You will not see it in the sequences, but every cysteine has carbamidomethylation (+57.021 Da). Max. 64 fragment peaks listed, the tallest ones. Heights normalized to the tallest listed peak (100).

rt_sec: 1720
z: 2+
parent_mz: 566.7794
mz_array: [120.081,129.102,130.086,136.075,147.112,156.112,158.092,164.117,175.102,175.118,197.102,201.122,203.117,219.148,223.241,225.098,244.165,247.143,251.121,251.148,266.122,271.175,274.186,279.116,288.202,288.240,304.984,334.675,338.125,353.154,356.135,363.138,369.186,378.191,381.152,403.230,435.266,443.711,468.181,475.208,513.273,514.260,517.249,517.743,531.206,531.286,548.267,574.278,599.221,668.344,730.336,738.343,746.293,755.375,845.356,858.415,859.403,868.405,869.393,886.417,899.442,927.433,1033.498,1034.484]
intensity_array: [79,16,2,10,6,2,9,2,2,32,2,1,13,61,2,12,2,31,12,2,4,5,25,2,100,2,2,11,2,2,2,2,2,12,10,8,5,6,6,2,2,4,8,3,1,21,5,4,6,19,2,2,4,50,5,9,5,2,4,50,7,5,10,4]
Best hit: VFMSHQDLR
Assignment confidence: confident
Formula: C49H77N15O14S
Monoisotopic mass: 1131.5495 Da
Precursor mass error: -4.6 ppm
Intensity explained: 78%
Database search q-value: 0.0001
Residues whose order the peaks leave open: none
Annotation: 288.20 y2, 120.08 immonium F, 219.15 a2, 886.42 y7, 755.38 y6, 175.12 y1, 247.14 b2, 531.29 y4, 668.34 y5, 251.12 int FM-CO, 225.10 int SH, 334.68 y5++, 1033.50 y8, 381.15 int HQD, 158.09 y1-NH3, 403.23 y3, 517.25 y8++, 468.18 int SHQD, 443.71 y7++, 845.36 b7, 271.18 y2-NH3, 266.12 int HQ, 514.26 y4-NH3, 869.39 y7-NH3, 197.10 int SH-CO, 868.41 y7-H2O, 353.15 int SHQ, 356.14 int MSH, 338.13 int MSH-H2O, 738.34 y6-NH3, 513.27 y4-H2O, 730.34 b6, 279.12 int FM, 369.19 y6-H2O++

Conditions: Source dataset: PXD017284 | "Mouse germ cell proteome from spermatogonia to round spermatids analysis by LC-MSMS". The origin of the sample is Mus musculus. Sample conditions: material: male germ cells; fraction: fraction 3. Digestion of the proteins employed trypsin. Acquired on Q Exactive HF with HCD.